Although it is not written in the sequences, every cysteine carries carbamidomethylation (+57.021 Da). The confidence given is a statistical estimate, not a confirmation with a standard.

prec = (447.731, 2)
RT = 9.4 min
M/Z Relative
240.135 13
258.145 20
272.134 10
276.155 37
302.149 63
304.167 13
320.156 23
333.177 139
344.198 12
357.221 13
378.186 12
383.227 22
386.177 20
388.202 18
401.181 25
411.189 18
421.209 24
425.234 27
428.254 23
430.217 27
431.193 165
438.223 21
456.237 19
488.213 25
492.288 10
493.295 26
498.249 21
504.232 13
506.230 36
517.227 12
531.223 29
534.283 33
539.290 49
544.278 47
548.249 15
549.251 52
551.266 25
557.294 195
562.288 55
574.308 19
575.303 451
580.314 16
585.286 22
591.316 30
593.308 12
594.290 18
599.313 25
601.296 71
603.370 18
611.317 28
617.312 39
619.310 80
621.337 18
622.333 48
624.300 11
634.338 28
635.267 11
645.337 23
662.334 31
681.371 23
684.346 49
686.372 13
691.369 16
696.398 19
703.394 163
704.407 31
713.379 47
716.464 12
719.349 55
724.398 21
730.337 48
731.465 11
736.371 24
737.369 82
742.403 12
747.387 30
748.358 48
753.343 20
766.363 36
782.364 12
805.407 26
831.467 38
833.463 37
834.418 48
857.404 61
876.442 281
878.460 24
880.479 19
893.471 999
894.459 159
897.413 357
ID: [Formyl]-YKELGEK, probability 0.80; or anything else, probability 0.20
Precursor neutral mass: 893.447 Da
Assigned peaks:
m/z 258.145: y2-H2O+
m/z 276.155: y2+
m/z 302.149: b2-H2O+
m/z 320.156: b2+
m/z 333.177: y3+
m/z 421.209: a3+
m/z 428.254: y4-H2O+
m/z 431.193: b3-H2O+
m/z 544.278: b4-H2O+
m/z 557.294: y5-H2O+
m/z 562.288: b4+
m/z 575.303: y5+
m/z 591.316: a5+
m/z 601.296: b5-H2O+
m/z 619.310: b5+
m/z 686.372: y6-NH3+
m/z 703.394: y6+
m/z 730.337: b6-H2O+
m/z 748.358: b6+
m/z 894.459: p+

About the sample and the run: Derived from Mus musculus. Recorded for this sample: extract: BONCAT-labelled protein enrichment (DBCO beads). The peptides result from digestion with trypsin. Measured on timsTOF Pro.